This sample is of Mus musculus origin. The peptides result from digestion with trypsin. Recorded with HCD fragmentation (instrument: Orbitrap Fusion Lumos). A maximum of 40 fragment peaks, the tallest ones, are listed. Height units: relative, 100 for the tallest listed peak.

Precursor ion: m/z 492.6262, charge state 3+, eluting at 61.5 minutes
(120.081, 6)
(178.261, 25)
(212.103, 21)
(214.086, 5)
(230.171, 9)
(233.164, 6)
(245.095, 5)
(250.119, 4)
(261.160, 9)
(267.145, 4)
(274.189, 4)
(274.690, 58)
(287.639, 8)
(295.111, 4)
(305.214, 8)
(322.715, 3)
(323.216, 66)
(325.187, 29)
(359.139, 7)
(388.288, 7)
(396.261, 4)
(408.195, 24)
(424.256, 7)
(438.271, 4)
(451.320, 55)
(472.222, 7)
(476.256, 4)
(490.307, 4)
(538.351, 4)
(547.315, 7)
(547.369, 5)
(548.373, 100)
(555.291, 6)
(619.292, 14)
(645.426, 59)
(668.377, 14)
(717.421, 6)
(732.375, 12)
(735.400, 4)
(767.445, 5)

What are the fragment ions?
| m/z | ion |
|---|---|
| 451.320 | y1+ +K(+304.21) |
| 548.373 | y2+ +P |
| 274.690 | y2++ |
| 645.426 | y3+ +P |
| 323.216 | y3++ |
| 261.160 | b2+ +LF |
| 408.195 | b3+ +M(+15.99) |
| 619.292 | b5+ +PN |
| 732.375 | b6+ +L |
| 555.291 | b5-CH4SO+ |
| 668.377 | b6-CH4SO+ |
| 767.445 | b7-CH4SO+ |
| 233.164 | a2+ |
| 212.103 | internal PN |
| 245.095 | internal M(+15.99)P |
| 295.111 | internal FM(+15.99) |
| 325.187 | internal PNL |
| 359.139 | internal M(+15.99)PN |
| 424.256 | internal PNLV |
| 472.222 | internal M(+15.99)PNL |
| 120.081 | imm. F |
| 305.214 | cleaved tag |

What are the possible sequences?
LFM(+15.99)PNLVPPK(+304.21)
How sure: 0.99

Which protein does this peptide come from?
Troponin T, cardiac muscle (Tnnt2, P50752), residues 82 to 91.